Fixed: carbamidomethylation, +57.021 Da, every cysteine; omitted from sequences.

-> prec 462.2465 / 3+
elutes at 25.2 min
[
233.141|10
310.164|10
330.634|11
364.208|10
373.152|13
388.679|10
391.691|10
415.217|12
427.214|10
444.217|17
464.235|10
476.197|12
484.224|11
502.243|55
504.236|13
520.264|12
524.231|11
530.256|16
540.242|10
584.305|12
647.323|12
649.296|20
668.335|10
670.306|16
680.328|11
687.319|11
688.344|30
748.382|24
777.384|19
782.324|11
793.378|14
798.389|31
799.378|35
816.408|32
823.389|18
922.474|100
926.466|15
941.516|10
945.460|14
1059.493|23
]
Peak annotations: 415.217 [y3 +HMK], 502.243 [y4 +S], 688.344 [y6 +SV], 816.408 [y7 +Q], 444.217 [y8^2+ +A], 1059.493 [y10 +DG], 530.256 [y10^2+], 484.224 [y4-18], 798.389 [y7-18], 799.378 [y7-17], 926.466 [y9-18]
Ranked matches:
1. VLIDGAQSVSHMK, 99%
PTMs: none
Formula: C59H101N17O19S
Monoisotopic mass: 1383.7180 Da
Cleavages seen: 6 of 12
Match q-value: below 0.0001
Measured neutral mass: 1383.718 Da
Order not fixed by the main ion series: V1-I3, D4-G5, S8-V9, H11-K13

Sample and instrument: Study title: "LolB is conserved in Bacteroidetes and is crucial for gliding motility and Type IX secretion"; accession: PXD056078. The sample under study is from Flavobacterium johnsoniae. The enzyme used for digestion was trypsin. MS/MS acquired on timsTOF Pro.